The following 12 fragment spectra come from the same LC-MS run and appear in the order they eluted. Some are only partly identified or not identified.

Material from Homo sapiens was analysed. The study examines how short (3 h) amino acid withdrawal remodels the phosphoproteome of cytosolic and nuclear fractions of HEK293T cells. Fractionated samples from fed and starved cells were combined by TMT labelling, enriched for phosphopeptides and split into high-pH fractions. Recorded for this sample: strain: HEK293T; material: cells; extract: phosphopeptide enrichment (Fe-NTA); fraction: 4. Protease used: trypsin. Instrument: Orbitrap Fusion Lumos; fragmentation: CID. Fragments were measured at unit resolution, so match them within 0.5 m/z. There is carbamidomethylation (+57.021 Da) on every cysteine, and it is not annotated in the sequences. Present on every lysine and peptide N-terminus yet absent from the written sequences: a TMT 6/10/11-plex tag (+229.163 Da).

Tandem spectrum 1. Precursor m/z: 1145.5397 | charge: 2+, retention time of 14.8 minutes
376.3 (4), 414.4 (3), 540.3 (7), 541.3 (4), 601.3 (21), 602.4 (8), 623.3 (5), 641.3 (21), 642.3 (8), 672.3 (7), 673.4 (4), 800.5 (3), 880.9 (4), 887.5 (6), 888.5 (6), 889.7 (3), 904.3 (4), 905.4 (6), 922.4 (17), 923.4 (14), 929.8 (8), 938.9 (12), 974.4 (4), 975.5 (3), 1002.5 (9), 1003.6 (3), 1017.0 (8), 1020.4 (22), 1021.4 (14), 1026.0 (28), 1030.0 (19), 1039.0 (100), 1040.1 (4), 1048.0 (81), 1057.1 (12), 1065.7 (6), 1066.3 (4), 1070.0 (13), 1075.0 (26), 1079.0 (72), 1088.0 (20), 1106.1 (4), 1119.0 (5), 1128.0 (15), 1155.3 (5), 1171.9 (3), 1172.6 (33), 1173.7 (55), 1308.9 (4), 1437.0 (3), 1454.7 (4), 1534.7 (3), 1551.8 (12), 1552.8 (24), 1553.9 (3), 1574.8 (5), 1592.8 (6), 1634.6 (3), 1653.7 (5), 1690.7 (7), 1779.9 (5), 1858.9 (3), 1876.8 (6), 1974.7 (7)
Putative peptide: SPGST(+79.97)PTT(+79.97)PTSSQAPQK, probability 30% / SPGS(+79.97)TPTT(+79.97)PTSSQAPQK, probability 25% / S(+79.97)PGSTPTT(+79.97)PTSSQAPQK, probability 10% / SPGST(+79.97)PT(+79.97)TPTSSQAPQK, probability 10%
Too few site-determining ions to place the modification firmly.
Annotated peaks (top candidate):
- y_1, 376.3
- b_2, 414.4
- b_4-H2O, 540.3
- y_3, 601.3
- y_3 13C, 602.4
- b_5-H3PO4, 641.3
- b_5-H3PO4 13C, 642.3
- y_4, 672.3
- y_4 13C, 673.4
- y_5, 800.5
- y_6, 887.5
- y_15-H2O++, 929.8
- y_15++ or y_16-H3PO4++, 938.9
- y_7, 974.4
- y_7 13C, 975.5
- b_8-H3PO4, 1020.4
- b_8-H3PO4 13C, 1021.4
- y_9, 1172.6
- y_11, 1454.7
- y_12-NH3, 1534.7
- y_12, 1551.8
- y_13-H3PO4, 1634.6
- y_15-H2O, 1858.9
- y_15, 1876.8

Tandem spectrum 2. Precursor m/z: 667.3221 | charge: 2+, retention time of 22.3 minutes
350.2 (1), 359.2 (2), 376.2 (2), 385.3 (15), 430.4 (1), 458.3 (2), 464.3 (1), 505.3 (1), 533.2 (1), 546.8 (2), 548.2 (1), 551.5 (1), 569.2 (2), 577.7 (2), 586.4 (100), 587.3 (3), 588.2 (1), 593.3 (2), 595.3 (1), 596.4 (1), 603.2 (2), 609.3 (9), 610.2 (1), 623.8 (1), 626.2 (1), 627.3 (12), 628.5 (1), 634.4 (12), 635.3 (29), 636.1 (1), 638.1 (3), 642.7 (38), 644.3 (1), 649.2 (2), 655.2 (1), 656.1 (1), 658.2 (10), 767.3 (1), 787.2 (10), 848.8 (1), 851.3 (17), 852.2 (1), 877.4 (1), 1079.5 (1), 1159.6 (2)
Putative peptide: unknown

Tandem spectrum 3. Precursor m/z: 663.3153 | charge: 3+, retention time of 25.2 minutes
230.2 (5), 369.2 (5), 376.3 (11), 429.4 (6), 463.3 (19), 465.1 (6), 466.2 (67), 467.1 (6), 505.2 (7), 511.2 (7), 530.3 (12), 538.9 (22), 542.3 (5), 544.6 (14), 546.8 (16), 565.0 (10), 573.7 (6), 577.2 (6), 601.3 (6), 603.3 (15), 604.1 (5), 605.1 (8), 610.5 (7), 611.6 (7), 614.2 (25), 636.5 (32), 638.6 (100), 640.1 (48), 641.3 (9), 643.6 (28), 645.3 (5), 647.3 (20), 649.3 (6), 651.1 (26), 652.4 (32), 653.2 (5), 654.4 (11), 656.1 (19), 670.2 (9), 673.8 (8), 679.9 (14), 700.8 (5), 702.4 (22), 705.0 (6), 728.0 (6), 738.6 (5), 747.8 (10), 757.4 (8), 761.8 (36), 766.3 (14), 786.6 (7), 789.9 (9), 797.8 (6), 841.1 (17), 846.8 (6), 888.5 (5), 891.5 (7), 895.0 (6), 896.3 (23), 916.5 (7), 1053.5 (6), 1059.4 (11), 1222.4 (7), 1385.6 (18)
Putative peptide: STAYEDYYYHPPPR, probability 99%
Formula: C90[13C]4H127N20[15N]O27
Mass error: -3.7 ppm
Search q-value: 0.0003
Annotated peaks:
- y_3, 369.2
- y_7++, 465.1
- y_4, 466.2
- y_4 13C, 467.1
- b_7++, 530.3
- y_8++, 546.8
- y_5, 603.3
- b_4, 652.4
- b_4 13C, 653.2
- b_10++, 761.8
- y_6, 766.3
- b_6, 896.3
- b_7, 1059.4
- b_8, 1222.4
- b_9, 1385.6

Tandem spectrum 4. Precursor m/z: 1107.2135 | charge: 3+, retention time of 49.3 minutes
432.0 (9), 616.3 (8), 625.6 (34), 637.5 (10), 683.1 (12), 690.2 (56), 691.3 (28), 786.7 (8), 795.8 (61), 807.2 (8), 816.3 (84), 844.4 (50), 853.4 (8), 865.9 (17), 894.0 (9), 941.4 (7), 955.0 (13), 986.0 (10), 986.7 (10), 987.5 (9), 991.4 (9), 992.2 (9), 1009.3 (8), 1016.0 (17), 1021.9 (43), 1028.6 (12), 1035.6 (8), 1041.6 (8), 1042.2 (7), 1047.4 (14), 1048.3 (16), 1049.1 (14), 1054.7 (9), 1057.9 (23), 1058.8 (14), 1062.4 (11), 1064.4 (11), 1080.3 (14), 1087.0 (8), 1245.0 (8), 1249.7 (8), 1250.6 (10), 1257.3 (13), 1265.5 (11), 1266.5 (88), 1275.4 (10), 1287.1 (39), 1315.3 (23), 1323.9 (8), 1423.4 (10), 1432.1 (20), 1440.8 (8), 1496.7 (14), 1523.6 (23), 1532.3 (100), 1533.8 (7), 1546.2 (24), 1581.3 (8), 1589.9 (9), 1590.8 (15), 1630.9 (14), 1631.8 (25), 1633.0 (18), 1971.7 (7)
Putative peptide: no confident match

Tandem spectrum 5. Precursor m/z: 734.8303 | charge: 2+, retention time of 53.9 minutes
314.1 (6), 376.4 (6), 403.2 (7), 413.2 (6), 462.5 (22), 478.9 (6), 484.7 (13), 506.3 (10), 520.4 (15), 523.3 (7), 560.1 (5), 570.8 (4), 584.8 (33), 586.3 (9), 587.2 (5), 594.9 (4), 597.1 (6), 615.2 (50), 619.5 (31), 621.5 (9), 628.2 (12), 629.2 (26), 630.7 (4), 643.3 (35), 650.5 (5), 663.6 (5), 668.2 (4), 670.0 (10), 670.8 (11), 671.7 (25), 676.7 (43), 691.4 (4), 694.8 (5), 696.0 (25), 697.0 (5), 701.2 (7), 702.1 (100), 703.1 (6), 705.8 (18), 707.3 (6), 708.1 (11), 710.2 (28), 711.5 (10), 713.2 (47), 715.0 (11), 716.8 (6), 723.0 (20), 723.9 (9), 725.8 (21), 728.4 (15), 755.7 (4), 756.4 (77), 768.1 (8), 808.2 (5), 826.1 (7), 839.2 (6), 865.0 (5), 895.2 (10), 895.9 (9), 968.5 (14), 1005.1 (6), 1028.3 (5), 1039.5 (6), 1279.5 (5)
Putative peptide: no reliable match

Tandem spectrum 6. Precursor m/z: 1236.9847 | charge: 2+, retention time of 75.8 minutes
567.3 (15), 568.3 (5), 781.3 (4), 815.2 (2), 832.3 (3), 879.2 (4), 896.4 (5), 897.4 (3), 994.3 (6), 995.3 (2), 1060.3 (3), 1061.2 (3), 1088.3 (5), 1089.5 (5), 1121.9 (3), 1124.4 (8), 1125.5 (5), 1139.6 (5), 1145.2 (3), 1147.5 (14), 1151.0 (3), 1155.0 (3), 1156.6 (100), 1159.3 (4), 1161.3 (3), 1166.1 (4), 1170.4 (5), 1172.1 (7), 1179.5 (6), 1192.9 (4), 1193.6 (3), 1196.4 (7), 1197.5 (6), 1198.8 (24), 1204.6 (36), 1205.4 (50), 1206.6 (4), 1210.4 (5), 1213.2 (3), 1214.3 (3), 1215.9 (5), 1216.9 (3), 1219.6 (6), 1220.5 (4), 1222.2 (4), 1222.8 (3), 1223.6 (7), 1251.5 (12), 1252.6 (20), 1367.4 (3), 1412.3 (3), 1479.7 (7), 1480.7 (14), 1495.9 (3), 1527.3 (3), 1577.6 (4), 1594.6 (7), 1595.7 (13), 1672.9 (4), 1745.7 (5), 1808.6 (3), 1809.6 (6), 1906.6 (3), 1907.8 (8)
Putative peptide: S(+79.97)M(+15.99)GYDDLDYGMMSDYGTAR, probability 90%
Formula: C97[13C]4H151N23[15N]O40PS3
Mass error: +1.0 ppm
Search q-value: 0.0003
Annotated peaks:
- y_5, 567.3
- y_5 13C, 568.3
- b_5-H3PO4, 781.3
- b_5, 879.2
- b_6-H3PO4, 896.4
- b_6-H3PO4 13C, 897.4
- b_6, 994.3
- b_6 13C, 995.3
- b_8-H3PO4, 1124.4
- b_8-H3PO4 13C, 1125.5
- b_8-H2O, 1204.6
- b_8-NH3, 1205.4
- b_8-NH3 13C, 1206.6
- y_11, 1251.5
- b_9-H2O, 1367.4
- y_13, 1479.7
- y_14-NH3, 1577.6
- y_14, 1594.6
- b_14-H3PO4, 1808.6
- b_14, 1906.6

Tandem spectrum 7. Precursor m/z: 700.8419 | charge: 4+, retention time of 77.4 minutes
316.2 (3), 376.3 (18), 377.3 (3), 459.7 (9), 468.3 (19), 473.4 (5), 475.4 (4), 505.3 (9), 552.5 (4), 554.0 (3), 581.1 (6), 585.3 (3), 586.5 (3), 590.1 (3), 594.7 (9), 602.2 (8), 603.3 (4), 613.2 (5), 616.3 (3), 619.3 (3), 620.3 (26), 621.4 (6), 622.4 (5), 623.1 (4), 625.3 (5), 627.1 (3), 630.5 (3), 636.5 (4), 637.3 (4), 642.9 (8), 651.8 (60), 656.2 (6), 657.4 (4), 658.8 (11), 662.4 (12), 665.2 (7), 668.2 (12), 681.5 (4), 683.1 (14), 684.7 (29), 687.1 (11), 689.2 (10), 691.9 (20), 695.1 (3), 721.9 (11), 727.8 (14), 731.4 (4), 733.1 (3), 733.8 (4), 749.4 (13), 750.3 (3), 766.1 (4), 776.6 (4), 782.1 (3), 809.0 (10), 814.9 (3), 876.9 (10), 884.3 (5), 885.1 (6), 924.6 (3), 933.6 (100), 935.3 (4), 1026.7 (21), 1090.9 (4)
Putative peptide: AEDKDEGIGS(+79.97)PDIWEDEK, probability 98%
Formula: C110[13C]12H190N24[15N]3O45P
Mass error: -2.7 ppm
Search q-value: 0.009
Annotated peaks:
- y_1, 376.3
- y_1 13C, 377.3
- y_5++, 468.3
- y_2, 505.3
- b_7++ or y_3-H2O, 602.2
- y_3, 620.3
- y_3 13C, 621.4
- b_8++, 658.8
- b_10-H3PO4++, 721.9
- y_4-H2O, 731.4
- y_4, 749.4
- b_12++, 876.9
- b_13++, 933.6
- y_5, 935.3
- b_14++, 1026.7

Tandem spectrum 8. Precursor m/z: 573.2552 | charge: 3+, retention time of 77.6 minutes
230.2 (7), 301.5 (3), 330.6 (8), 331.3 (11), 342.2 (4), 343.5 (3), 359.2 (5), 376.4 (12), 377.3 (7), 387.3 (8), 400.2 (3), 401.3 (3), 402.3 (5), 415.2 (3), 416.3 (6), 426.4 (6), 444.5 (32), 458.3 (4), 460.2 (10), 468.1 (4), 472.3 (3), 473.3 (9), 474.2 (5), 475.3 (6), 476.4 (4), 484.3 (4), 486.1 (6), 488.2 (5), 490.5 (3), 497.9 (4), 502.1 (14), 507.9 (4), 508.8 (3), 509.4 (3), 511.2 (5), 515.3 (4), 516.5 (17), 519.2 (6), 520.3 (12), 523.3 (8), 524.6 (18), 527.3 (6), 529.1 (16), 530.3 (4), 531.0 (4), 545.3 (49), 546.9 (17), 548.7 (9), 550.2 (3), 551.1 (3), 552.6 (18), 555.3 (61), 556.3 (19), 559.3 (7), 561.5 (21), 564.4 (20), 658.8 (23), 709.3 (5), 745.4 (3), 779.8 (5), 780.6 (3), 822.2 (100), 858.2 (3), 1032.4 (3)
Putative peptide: no peptide assigned

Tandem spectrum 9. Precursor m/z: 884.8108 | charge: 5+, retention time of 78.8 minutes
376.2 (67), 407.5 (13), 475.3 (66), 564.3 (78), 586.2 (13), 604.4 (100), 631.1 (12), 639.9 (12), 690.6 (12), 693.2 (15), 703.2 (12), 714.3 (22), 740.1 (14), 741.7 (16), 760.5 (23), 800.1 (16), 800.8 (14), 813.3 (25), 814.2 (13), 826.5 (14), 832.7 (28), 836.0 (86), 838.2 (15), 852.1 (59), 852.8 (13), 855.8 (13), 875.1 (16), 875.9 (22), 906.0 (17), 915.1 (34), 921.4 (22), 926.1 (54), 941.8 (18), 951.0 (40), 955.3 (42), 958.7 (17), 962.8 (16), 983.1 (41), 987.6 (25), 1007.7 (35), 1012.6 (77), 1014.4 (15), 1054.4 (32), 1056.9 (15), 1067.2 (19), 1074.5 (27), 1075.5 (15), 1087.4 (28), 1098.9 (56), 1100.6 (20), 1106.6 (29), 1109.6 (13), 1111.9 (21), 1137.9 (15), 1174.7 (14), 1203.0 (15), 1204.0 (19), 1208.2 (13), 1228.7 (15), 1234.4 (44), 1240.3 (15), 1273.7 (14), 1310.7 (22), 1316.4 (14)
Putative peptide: none found

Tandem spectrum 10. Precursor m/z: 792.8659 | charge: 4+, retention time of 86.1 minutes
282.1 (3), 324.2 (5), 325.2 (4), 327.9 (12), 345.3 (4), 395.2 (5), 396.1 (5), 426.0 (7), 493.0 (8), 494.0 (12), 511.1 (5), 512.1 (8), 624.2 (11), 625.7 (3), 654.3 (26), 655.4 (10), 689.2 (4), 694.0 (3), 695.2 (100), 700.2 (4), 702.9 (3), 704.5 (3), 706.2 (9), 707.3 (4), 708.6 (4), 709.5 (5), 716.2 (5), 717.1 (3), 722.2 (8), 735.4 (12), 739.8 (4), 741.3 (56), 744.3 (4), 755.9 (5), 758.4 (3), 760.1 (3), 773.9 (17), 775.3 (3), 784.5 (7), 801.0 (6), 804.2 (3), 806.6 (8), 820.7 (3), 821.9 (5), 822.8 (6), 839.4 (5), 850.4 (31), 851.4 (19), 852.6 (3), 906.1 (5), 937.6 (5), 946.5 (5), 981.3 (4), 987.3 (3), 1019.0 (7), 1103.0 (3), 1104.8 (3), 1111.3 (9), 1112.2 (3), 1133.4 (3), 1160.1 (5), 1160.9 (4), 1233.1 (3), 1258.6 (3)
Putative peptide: TYET(+79.97)PPPS(+79.97)PGLDPTFSNQPVPPDAVR, probability 55%
Annotated peaks:
- y_6++, 327.9
- y_3, 345.3
- b_2, 494.0
- y_6, 654.3
- y_6 13C, 655.4
- b_4-H3PO4, 706.2
- b_4-H3PO4 13C, 707.3
- y_7-H2O, 735.4
- b_12-H3PO4++, 773.9
- b_4, 804.2
- y_8, 850.4
- y_8 13C, 851.4
- b_15-H3PO4++, 946.5
- b_18-H3PO4++, 1111.3

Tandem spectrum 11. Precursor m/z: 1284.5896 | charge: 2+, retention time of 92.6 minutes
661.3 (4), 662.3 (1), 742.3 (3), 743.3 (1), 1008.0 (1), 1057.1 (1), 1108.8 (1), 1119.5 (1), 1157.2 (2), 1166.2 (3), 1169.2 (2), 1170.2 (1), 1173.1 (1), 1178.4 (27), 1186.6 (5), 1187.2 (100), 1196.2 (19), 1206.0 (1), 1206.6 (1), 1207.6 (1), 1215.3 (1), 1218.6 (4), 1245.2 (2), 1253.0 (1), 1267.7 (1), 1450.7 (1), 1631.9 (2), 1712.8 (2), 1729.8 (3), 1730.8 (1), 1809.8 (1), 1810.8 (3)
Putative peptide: ELSNS(+79.97)PLRENSFGS(+79.97)PLEFR, probability 55% / ELS(+79.97)NSPLRENSFGS(+79.97)PLEFR, probability 15% / ELSNS(+79.97)PLRENS(+79.97)FGSPLEFR, probability 10%
Too few site-determining ions to place the modification firmly.
Annotated peaks (top candidate):
- y_5, 661.3
- y_5 13C, 662.3
- b_5-H3PO4, 742.3
- b_5-H3PO4 13C, 743.3
- b_8-H3PO4, 1108.8
- a_8, 1178.4
- b_14-H3PO4, 1809.8

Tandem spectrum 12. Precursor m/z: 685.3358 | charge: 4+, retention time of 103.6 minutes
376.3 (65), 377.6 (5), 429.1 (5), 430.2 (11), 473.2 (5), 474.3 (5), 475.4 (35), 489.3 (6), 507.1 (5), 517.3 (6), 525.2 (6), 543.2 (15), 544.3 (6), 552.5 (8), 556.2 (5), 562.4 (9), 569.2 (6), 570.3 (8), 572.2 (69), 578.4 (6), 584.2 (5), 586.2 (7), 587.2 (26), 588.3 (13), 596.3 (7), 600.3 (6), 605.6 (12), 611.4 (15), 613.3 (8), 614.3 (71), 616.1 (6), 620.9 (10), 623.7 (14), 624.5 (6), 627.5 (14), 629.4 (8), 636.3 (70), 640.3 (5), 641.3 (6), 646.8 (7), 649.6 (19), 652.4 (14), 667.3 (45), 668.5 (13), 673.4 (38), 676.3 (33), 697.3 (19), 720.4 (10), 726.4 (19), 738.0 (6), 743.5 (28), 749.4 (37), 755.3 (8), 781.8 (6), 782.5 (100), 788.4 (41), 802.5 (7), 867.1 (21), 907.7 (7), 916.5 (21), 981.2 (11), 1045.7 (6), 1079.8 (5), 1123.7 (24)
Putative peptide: RGSMSY(+79.97)LAAVEEEVEESSVK, probability 95%
Formula: C108[13C]8H191N26[15N]2O43PS
Mass error: -5.3 ppm
Annotated peaks:
- y_1, 376.3
- y_2, 475.4
- y_3, 562.4
- y_4, 649.6
- b_10++, 673.4
- y_10++, 697.3
- a_5, 720.4
- y_12++, 782.5
- b_12++, 802.5
- b_13++, 867.1
- b_14++, 916.5
- b_15++, 981.2
- b_16++, 1045.7
- b_18-H2O++, 1123.7